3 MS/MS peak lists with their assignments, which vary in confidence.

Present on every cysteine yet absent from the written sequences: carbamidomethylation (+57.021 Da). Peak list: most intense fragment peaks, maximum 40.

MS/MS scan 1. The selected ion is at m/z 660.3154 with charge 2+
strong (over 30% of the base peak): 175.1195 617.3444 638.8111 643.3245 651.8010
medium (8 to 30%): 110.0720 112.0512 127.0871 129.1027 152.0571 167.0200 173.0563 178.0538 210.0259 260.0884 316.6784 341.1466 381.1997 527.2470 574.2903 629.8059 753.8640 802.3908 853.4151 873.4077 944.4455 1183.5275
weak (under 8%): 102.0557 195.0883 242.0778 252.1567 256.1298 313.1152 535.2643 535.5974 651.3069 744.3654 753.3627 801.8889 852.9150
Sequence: (+43.01)-ESVAEEERATR, probability 0.85
Modifications: carbamylation on the N-terminus
Bonds covered: 5 of 10
Taxon: Candidatus Nitrospira
Annotated peaks:
102.0557: E immonium
173.0563: b1
175.1195: y1
242.0778: b2-H2O
260.0884: b2
316.6784: y5(2+)
341.1466: b3-H2O
381.1997: y6(2+)
574.2903: y10(2+)
651.3069: p-H2O(2+)
651.8010: p-NH3(2+)
744.3654: y6-NH3
873.4077: y7-NH3
944.4455: y8-NH3

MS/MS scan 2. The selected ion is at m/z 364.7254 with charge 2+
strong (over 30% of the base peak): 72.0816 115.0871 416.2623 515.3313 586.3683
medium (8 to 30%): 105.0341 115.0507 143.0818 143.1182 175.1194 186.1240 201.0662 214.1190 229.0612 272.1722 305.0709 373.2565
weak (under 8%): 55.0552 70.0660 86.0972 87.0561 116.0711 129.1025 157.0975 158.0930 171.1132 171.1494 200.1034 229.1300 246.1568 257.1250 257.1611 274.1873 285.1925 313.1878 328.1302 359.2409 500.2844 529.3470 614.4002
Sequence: (+43.01)-VGGVVVR, probability 0.85
Modifications: carbamylation on the N-terminus
Bonds covered: 6 of 6
Taxon: Candidatus Nitrospira
Annotated peaks:
72.0816: V immonium
87.0561: internal GG-CO
115.0507: internal GG
115.0871: a1
129.1025: internal GV-CO
143.0818: b1
157.0975: internal GV
158.0930: y1-NH3
175.1194: y1
200.1034: b2
214.1190: internal GGV
229.1300: a3
257.1250: b3
257.1611: y2-NH3
274.1873: y2
313.1878: internal GGVV
373.2565: y3
529.3470: y5
586.3683: y6

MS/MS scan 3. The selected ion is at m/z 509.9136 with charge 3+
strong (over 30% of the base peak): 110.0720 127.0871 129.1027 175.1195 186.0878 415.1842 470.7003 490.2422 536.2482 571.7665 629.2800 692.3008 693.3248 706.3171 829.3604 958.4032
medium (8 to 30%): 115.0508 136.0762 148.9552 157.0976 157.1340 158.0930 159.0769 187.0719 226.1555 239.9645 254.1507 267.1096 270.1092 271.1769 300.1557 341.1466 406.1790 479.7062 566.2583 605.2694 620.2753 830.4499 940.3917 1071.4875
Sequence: VK(+43.01)DAIEHSDWER, probability 0.75; else (+43.01)-VKDAIEHSDWER, probability 0.10
Taxon: Candidatus Nitrospira
Annotated peaks, taking the likeliest candidate:
110.0720: H immonium
127.0871: b2-H2O(2+)
158.0930: y1-NH3
159.0769: internal DA-CO
175.1195: y1
187.0719: internal DA
254.1507: b2-NH3
267.1096: internal EH
271.1769: b2
300.1557: internal DAI
406.1790: y6-H2O(2+)
415.1842: y6(2+)
470.7003: y7-H2O(2+)
479.7062: y7(2+)
490.2422: y3
536.2482: y8(2+)
571.7665: y9(2+)
605.2694: y4
620.2753: y10-H2O(2+)
629.2800: y10(2+)
692.3008: y5
706.3171: y11-NH3(2+)
829.3604: y6
940.3917: y7-H2O
958.4032: y7
1071.4875: y8

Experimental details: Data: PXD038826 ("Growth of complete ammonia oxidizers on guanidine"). Organism of origin: Candidatus Nitrospira inopinata. Proteomics of the comammox bacterium Nitrospira inopinata grown on guanidine or ammonium as sole substrate. The design compares protein expression between the two substrate treatments, with replicate cultures. Protein digestion was performed with trypsin. Which instrument and fragmentation? Q Exactive HF and HCD.